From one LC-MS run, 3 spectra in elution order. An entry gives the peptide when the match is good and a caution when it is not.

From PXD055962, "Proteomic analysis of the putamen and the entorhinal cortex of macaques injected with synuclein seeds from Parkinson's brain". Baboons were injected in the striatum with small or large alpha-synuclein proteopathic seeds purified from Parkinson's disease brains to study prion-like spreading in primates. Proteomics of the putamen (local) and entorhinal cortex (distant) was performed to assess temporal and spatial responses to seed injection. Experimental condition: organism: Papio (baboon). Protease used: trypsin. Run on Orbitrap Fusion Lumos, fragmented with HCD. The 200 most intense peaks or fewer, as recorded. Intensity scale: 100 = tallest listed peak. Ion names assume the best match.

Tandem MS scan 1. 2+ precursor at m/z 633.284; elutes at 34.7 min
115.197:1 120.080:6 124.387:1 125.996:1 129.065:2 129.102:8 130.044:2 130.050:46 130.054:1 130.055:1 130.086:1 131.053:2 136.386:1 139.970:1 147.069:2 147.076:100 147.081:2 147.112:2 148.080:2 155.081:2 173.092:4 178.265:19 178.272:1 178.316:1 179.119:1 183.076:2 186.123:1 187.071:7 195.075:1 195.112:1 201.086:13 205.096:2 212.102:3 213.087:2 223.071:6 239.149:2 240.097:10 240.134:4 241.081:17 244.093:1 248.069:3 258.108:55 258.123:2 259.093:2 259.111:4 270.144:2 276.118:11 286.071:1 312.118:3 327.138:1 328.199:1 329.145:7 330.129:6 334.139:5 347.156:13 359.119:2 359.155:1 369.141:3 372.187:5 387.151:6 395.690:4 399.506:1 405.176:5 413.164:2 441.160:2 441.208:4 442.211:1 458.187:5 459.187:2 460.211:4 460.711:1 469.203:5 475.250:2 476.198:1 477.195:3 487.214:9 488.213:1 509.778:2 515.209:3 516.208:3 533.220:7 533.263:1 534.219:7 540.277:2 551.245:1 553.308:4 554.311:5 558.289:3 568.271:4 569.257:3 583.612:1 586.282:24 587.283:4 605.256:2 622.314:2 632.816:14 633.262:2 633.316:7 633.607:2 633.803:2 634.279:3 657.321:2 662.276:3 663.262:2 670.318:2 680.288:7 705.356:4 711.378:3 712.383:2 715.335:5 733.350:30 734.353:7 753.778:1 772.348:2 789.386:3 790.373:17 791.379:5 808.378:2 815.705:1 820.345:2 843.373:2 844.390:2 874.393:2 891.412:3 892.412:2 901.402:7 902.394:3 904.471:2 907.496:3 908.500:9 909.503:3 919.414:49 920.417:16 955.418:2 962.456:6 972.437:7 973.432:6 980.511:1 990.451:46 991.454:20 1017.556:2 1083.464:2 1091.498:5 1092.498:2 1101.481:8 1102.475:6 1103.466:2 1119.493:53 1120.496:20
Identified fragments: y1 at 147.076, y2 at 276.118, y3 at 347.156, y4 at 476.198, y5 at 533.220, y6 at 680.288, b3 at 372.187, b4 at 487.214, b5 at 586.282, b6 at 733.350, b7 at 790.373, b7 2+ at 395.690, b8 at 919.414, b8 2+ at 460.211, b9 at 990.451, b10 at 1119.493, y1-H2O at 129.065, y1-NH3 at 130.050, y2-H2O at 258.108, y2-NH3 at 259.093, y3-H2O at 329.145, y3-NH3 at 330.129, y4-H2O at 458.187, y5-H2O at 515.209, y6-H2O at 662.276, y6-NH3 at 663.262, b2-H2O at 239.149, b2-NH3 at 240.134, b4-H2O at 469.203, b5-H2O at 568.271, b5-NH3 at 569.257, b6-H2O at 715.335, b8-H2O at 901.402, b8-NH3 at 902.394, b9-H2O at 972.437, b10-H2O at 1101.481, b10-H2O 2+ at 551.245, a5 at 558.289, a6 at 705.356, a9 at 962.456, a10 at 1091.498, int EA-CO at 173.092, int EA-H2O at 183.076, int GE at 187.071, int EA at 201.086, int FG at 205.096, int QN(+0.98) at 244.093, int FGE at 334.139, int QN(+0.98)D at 359.119, int GEAE at 387.151, int FGEA at 405.176, int N(+0.98)DVF at 477.195, immonium F at 120.080, y1 13C at 148.080, y2-H2O 13C at 259.111, y4-H2O 13C at 459.187, b8 2+ 13C at 460.711, b4 13C at 488.213, b5 13C at 587.283, b6 13C at 734.353, b7 13C at 791.379, b8 13C at 920.417, b9-H2O 13C at 973.432, b9 13C at 991.454, a10 13C at 1092.498, b10-H2O 13C at 1102.475, b10 13C at 1120.496
Proposed peptides:
1. KQN(+0.98)DVFGEAEQ: very strong

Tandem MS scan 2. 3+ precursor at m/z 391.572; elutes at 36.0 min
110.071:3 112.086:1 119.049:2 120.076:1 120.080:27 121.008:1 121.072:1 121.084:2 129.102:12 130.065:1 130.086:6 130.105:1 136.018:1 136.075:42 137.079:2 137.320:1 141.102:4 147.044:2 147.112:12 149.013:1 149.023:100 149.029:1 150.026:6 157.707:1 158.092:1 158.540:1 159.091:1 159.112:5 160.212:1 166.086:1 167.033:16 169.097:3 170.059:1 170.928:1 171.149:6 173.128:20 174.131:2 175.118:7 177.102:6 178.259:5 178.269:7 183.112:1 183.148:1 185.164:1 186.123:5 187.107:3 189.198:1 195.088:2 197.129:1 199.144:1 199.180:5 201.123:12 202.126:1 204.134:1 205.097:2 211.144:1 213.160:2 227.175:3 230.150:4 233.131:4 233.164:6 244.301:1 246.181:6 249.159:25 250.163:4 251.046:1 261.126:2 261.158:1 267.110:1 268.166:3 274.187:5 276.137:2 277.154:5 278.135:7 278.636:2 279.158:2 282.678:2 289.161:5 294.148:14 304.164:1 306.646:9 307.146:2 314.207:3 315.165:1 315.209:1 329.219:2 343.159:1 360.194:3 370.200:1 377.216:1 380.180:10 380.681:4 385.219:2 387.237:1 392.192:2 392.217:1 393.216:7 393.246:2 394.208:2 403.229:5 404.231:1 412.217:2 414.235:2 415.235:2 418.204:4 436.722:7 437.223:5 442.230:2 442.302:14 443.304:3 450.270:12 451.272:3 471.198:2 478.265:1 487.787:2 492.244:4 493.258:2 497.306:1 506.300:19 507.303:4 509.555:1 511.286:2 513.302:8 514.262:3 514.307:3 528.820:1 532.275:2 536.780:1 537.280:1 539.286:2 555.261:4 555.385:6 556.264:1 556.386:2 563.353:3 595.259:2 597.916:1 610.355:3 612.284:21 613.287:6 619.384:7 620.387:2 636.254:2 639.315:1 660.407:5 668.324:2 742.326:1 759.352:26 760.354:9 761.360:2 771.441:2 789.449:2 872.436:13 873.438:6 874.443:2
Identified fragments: y1 at 147.112, y2 at 246.181, y3 at 393.246, y3 2+ at 197.129, y4 at 450.270, y5 at 563.353, y6 at 660.407, y7 at 789.449, y8 2+ at 487.787, b2 at 199.144, b4 at 513.302, b5 at 610.355, y1-H2O at 129.102, y1-NH3 at 130.086, y7-H2O at 771.441, a2 at 171.149, immonium F at 120.080, immonium F 13C at 121.084, y1-H2O 13C at 130.105, y4 13C at 451.272, b4 13C at 514.307
Proposed peptides:
1. VVK(+57.02)EPLGFVK: weak

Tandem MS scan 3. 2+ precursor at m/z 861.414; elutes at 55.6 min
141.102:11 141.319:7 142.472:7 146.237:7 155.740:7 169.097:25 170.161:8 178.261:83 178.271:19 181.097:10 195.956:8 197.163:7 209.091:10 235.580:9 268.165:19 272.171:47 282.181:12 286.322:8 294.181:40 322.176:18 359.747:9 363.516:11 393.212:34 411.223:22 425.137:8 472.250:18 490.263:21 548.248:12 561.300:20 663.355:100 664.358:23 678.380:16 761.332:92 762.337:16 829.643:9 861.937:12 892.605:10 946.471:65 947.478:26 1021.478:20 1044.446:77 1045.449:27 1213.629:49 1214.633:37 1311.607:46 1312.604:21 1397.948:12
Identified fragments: y2 at 272.171, y7 at 761.332, y10 at 1044.446, y13 at 1311.607, b4 at 411.223, b7 at 678.380, y7-H3PO4 at 663.355, y10-H3PO4 at 946.471, y13-H3PO4 at 1213.629, b2-H2O at 209.091, b3-H2O at 322.176, b4-H2O at 393.212, b5-H2O at 490.263, b6-H2O at 561.300, int AP-CO at 141.102, int AP at 169.097, int PAV at 268.165, int PLA at 282.181, y7-H3PO4 13C at 664.358, y7 13C at 762.337, y10-H3PO4 13C at 947.478, y10 13C at 1045.449, y13-H3PO4 13C at 1214.633, y13 13C at 1312.604
Proposed peptides:
1. EPLAPAVPADPGPAS(+79.97)PR: strong